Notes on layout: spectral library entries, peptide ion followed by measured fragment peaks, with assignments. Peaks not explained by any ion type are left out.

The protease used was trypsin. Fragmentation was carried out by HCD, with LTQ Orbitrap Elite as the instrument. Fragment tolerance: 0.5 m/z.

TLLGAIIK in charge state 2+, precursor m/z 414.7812
pic 129.10 intensité 5.2 "y1-H2O"
pic 147.13 intensité 5.8 "y1"
pic 187.15 intensité 100.0 "a2"
pic 197.15 intensité 2.8 "b2-H2O"
pic 215.09 intensité 17.3 "b2"
pic 242.16 intensité 20.0 "y2-H2O"
pic 260.19 intensité 13.2 "y2"
pic 328.23 intensité 2.8 "b3"
pic 355.26 intensité 18.3 "y3-H2O"
pic 373.28 intensité 3.7 "y3"
pic 501.40 intensité 17.2 "y5"
pic 502.35 intensité 3.9 "y5 iso1"
pic 614.49 intensité 47.6 "y6"
pic 615.49 intensité 15.0 "y6 iso1"
pic 727.49 intensité 3.1 "y7"
pic 728.57 intensité 1.0 "y7 iso1"
Match confidence: 99%

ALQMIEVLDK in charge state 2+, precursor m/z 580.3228
pic 129.05 intensité 52.5 "y1-H2O"
pic 147.13 intensité 19.7 "y1"
pic 157.11 intensité 100.0 "a2"
pic 167.07 intensité 10.0 "b2-H2O"
pic 185.13 intensité 55.9 "b2"
pic 262.13 intensité 26.5 "y2"
pic 285.14 intensité 12.8 "a3"
pic 313.19 intensité 39.7 "b3"
pic 375.27 intensité 34.6 "y3"
pic 444.33 intensité 14.9 "b4"
pic 474.23 intensité 62.1 "y4"
pic 488.30 intensité 23.7 "y8^2+"
pic 571.61 intensité 13.9 "prec-H2O^2+"
pic 585.35 intensité 12.7 "y5-H2O"
pic 603.35 intensité 38.1 "y5"
pic 604.32 intensité 17.7 "y5 iso1"
pic 716.49 intensité 56.5 "y6"
pic 717.48 intensité 19.4 "y6 iso1"
pic 847.50 intensité 91.9 "y7"
pic 848.48 intensité 34.7 "y7 iso1"
pic 975.56 intensité 56.0 "y8"
pic 976.64 intensité 22.3 "y8 iso1"
Match confidence: 99%